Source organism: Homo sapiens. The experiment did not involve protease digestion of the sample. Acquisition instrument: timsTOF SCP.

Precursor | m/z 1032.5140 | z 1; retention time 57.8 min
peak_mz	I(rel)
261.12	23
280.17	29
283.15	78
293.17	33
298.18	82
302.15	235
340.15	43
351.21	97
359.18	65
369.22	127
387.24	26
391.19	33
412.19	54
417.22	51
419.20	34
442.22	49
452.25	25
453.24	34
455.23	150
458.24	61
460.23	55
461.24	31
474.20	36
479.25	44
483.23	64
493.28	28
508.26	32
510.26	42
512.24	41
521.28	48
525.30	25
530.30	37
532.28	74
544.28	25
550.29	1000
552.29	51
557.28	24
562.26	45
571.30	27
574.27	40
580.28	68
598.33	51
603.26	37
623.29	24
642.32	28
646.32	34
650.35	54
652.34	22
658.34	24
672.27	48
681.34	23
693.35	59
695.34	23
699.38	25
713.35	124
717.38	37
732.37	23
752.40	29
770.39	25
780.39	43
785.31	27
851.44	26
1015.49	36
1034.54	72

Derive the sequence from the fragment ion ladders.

Precursor m/z 1032.5140, charge 1+, neutral mass 1031.507 Da.

In the y series, reading runs from the C-terminus and begins at water plus a proton (19.018):
y? 340.15: +321.13 = a gap, not read here
y? 453.24: +113.09 = L/I
y? 550.29: +97.05 = P
y? 713.35: +163.06 = Y
Final y -> MH+: 319.16 = perhaps R + Y (order unknown)

We read the b series from the N-terminus, starting from a proton (1.007):
b? 483.23: +482.22 = a gap, not read here
b? 580.28: +97.05 = P
b? 693.35: +113.07 = L/I
b? 780.39: +87.04 = S
b? 851.44: +71.05 = A
Delta mass, final b ion to full peptide (MH+ minus water): 163.06 = Y

Sequence with mass gaps: <gap 319.16>YPLSAY. L is written for L/I.

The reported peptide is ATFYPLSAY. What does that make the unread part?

319.16 Da is ATF, whose residues add up to 319.153.
Calculated mass 1031.496 Da; observed 1031.507 Da.

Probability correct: 0.99
Fragment matches: int. YP at 261.12, int. PLS-18 at 280.17, int. PLS at 298.18, y3 at 340.15, int. PLSA at 369.22, int. TFY at 412.19, y4 at 453.24, a4 at 455.23, int. YPLS at 461.24, b4 at 483.23, int. FYPL at 521.28, y5-18 at 532.28, y5 at 550.29, a5 at 552.29, b5-18 at 562.26, b5 at 580.28, b6 at 693.35, y6-18 at 695.34, y6 at 713.35, a7 at 752.40, b7 at 780.39, b8 at 851.44, p-17 at 1015.49